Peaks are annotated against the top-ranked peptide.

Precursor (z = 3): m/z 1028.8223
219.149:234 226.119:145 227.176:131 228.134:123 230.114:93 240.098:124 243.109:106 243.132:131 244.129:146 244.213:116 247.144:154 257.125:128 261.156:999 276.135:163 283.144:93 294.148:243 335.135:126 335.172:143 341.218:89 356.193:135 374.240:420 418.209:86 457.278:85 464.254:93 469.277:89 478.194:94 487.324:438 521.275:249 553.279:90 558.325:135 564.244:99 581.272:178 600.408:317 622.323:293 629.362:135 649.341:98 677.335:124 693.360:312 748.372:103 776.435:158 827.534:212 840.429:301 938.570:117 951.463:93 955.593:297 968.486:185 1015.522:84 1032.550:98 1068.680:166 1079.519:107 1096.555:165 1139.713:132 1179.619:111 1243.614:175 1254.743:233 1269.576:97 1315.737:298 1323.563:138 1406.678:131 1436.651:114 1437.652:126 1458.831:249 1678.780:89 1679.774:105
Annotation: 228.134 [internal GGI] | 230.114 [internal ATG] | 294.148 [y2+] | 457.278 [y5-CH4SO+] | 464.254 [y4+] | 478.194 [b5+] | 521.275 [y5+] | 558.325 [y6-CH4SO+] | 622.323 [y6+] | 629.362 [y7-CH4SO+] | 693.360 [y7+] | 776.435 [y8-CH4SO+] | 840.429 [y8+] | 951.463 [y9-NH3+] | 968.486 [y9+] | 1032.550 [y10-CH4SO+] | 1079.519 [y10-NH3+] | 1096.555 [y10+] | 1179.619 [y11-CH4SO+] | 1243.614 [y11+] | 1323.563 [b13+] | 1406.678 [y12+] | 1436.651 [b14+] | 1437.652 [b14+ M+1] | 1678.780 [b16+] | 1679.774 [b16+ M+1]
Rank 1: AGAYDSADDTKVELLEYFQQFATGGIM(ox)K (prob. 90%)
Calculated mass: 3083.4434 Da
Share of listed intensity explained: 36%
Cleavages seen: 13 of 27
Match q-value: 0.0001
Taxon: Entamoeba histolytica
Measured neutral mass: 3083.445 Da
Looks chimeric with: FVGNYIASSSNETQQGFDAIQNILLINK/3 at m/z 1028.86, with 247.144 [b2+] | 261.156 [y2+] | 374.240 [y3+] | 418.209 [b4+] | 487.324 [y4+] | 581.272 [b5+] | 600.408 [y5+] | 827.534 [y7+] | 955.593 [y8+] | 1068.680 [y9+] | 1139.713 [y10+] | 1254.743 [y11+] | 1269.576 [b12+] | 1458.831 [y13+]

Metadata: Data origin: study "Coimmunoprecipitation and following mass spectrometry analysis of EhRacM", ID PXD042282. Sample organism: Entamoeba histolytica HM-1:IMSS. Sample details: strain: HM-1:IMSS; material: trophozoites; genotype: empty vector (pEhEx-HA mock); treatment: DSP crosslinking; medium: BIS medium; extract: anti-HA co-immunoprecipitation eluate. The digestion used trypsin. The mass spectrometer used for acquisition was Orbitrap Fusion Lumos.